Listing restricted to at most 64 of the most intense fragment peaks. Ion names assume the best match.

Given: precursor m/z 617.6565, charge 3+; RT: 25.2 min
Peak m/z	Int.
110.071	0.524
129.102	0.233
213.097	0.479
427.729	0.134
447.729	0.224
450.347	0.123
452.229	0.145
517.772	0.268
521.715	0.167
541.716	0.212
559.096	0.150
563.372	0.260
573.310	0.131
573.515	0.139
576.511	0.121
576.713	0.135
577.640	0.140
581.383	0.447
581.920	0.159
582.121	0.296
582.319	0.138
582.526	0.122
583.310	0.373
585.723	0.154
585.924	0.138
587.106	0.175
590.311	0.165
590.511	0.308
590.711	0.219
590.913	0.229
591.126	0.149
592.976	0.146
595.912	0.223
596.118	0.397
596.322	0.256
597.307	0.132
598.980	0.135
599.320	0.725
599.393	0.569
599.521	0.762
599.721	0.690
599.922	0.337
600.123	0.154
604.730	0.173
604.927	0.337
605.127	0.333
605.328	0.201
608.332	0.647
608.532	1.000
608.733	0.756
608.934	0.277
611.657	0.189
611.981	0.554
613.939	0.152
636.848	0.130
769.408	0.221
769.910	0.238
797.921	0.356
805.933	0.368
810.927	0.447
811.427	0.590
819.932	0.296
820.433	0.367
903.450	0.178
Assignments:
213.097	y2
903.450	y8
452.229	y8++
636.848	b11++
769.408	b13++
819.932	b14++
810.927	b14-H2O++
611.981	precursor-NH3+++
110.071	imm. H
769.910	b13++ 13C
811.427	b14-H2O++ 13C
820.433	b14++ 13C
Hits: {"WYKRGGSLPARHQTHG": "fairly high, 90%"}
PTMs: none
Chemical formula: C82H123N29O21
Theoretical neutral mass: 1849.9448 Da
Intensity explained: 22%
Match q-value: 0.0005
Protein match: Basement membrane-specific heparan sulfate proteoglycan core protein (HSPG2, P98160)
Location: 2958-2973
Residues whose order the peaks leave open: W1-L8, P9-R11, H12-Q13, H15-G16

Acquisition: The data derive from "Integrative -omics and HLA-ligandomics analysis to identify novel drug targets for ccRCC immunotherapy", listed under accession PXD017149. The sample comes from Homo sapiens. Experimental condition: material: tumor tissue; clinical group: clear cell renal cell carcinoma; extract: HLA class II peptides (Tü39 and L243 immunoprecipitation). Proteolytic digestion was not part of the sample preparation. The peptide ions were fragmented by HCD; the mass spectrometer was LTQ Orbitrap.